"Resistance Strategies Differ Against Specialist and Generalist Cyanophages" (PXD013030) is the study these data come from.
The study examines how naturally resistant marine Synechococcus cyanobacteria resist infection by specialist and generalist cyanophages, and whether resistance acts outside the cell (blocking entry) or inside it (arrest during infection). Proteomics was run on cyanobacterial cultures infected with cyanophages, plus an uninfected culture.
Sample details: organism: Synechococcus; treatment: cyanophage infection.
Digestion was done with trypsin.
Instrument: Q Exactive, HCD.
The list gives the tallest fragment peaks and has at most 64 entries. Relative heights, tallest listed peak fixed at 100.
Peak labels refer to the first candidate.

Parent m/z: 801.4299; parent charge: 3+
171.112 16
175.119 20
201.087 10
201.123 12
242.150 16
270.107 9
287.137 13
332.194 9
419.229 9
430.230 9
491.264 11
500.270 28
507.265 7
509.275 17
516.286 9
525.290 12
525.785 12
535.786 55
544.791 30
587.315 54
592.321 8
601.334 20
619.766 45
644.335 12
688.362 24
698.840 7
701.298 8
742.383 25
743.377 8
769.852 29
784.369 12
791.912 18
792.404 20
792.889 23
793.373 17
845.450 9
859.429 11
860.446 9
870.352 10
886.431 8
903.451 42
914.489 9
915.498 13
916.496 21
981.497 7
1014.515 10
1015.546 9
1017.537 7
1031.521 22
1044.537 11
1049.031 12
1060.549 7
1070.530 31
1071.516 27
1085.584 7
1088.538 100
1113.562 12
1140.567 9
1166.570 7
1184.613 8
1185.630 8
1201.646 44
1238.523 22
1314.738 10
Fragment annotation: no assignments
Candidate: no peptide assigned